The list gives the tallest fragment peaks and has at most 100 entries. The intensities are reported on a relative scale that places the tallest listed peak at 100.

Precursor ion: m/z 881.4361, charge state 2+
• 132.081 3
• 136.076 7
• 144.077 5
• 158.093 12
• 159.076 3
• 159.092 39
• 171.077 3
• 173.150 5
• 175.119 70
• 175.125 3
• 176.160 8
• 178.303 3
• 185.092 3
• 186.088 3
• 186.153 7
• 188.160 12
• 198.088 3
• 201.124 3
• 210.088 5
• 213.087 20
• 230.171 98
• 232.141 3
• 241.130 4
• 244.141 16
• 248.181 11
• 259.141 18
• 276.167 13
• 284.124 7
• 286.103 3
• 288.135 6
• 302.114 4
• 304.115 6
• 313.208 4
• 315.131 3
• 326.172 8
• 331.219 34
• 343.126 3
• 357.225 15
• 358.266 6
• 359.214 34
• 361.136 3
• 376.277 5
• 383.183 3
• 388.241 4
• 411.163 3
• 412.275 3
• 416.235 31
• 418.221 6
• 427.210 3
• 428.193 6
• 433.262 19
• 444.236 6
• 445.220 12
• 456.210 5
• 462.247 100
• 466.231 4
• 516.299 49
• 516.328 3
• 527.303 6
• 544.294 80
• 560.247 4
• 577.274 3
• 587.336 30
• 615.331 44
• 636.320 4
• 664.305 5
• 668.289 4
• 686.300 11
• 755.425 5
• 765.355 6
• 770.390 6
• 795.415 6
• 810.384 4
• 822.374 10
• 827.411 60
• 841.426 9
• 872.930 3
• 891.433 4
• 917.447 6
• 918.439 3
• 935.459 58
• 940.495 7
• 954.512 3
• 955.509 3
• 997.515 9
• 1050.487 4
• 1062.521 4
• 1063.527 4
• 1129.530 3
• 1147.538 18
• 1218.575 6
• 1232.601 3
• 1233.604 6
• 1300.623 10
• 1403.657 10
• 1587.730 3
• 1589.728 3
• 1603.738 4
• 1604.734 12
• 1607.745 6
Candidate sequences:
1. [TMT6plex]-EGQAPDLGTSDWTR, 0.99
Theoretical neutral mass: 1760.8532 Da | Matched intensity: 76% | Bonds covered: 13 of 13 | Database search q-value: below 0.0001 | Observed mass: 1760.858 Da
Peaks accounted for: 462.247 -> y3, 230.171 -> cleaved tag, 544.294 -> b3, 175.119 -> y1, 827.411 -> b6, 935.459 -> y8, 516.299 -> a3, 615.331 -> b4, 159.092 -> Imm-W, 331.219 -> a1, 359.214 -> b1, 416.235 -> b2, 587.336 -> a4, 213.087 -> internal PD, 1147.538 -> y10, 259.141 -> y2-NH3, 276.167 -> y2, 445.220 -> y3-NH3, 158.093 -> y1-NH3, 822.374 -> y7, 1300.623 -> b11, 1403.657 -> y13, 997.515 -> b8, 326.172 -> internal PDL, 940.495 -> b7, 284.124 -> internal APD, 917.447 -> y8-H2O, 765.355 -> y6, 1218.575 -> y11, 288.135 -> internal WT, 444.236 -> y3-H2O, 304.115 -> internal TSD, 664.305 -> y5, 810.384 -> b6-NH3, 1050.487 -> y9, 560.247 -> y4-NH3, 388.241 -> a2, 302.114 -> internal DW, 286.103 -> internal TSD-H2O, 185.092 -> internal PD-CO, 872.930 -> prec-NH3²⁺, 1129.530 -> y10-H2O, 186.088 -> internal GQ, 159.076 -> internal GT, 361.136 -> internal GTSD, 918.439 -> y8-NH3, 577.274 -> y4

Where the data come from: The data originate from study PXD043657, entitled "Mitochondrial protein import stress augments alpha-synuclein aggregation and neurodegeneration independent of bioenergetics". The sample derives from Mus musculus. Experimental condition: material: spinal cord, Triton X-100 insoluble fraction; extract: 0.5% Triton X-100 insoluble fraction. Proteins were subjected to digestion with trypsin. MS used: Orbitrap Fusion Lumos.